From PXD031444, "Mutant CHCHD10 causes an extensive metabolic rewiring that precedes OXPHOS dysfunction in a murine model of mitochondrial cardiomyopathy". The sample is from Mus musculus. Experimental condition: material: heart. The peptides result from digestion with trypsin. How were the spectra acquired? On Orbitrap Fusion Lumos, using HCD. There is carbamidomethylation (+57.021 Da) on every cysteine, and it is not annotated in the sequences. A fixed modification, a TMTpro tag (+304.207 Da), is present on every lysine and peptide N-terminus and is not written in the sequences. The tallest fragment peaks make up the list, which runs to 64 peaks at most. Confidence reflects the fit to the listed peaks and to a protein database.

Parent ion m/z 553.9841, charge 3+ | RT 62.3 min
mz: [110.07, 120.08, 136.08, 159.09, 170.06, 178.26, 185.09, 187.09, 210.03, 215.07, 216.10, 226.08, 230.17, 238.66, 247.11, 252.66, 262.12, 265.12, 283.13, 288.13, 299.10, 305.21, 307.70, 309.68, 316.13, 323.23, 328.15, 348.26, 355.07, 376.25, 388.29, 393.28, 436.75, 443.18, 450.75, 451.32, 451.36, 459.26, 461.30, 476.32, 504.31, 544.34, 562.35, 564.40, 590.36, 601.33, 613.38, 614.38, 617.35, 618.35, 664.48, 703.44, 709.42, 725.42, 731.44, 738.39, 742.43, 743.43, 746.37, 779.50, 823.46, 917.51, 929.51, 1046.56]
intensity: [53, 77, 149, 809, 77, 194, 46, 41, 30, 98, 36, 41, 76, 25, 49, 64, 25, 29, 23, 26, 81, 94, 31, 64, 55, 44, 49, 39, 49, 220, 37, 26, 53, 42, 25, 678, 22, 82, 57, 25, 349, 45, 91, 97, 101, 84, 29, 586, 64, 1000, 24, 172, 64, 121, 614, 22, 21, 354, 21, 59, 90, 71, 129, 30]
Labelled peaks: 451.32 -> y1; 614.38 -> y2; 307.70 -> y2++; 743.43 -> y3; 929.51 -> y4; 376.25 -> b1; 504.31 -> b2; 618.35 -> b3; 731.44 -> b4; 1046.56 -> b6; 725.42 -> y3-H2O; 601.33 -> b3-NH3; 348.26 -> a1; 476.32 -> a2; 590.36 -> a3; 703.44 -> a4; 288.13 -> internal WE-CO; 316.13 -> internal WE; 136.08 -> immonium Y; 159.09 -> immonium W; 305.21 -> intact tag
Assignment: AQNLWEYK (confidence 99%)
Modified residues: only the fixed ones
Molecular formula: C65[13C]14H120N14[15N]4O20
Mass error: +1.6 ppm
Intensity explained: 71%
Bonds covered: 7 of 7
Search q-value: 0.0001
Protein match: Probable leucine--tRNA ligase, mitochondrial (Lars2, Q8VDC0)
Protein positions: 724-731
Species: Mus musculus
Precursor neutral mass: 1658.930 Da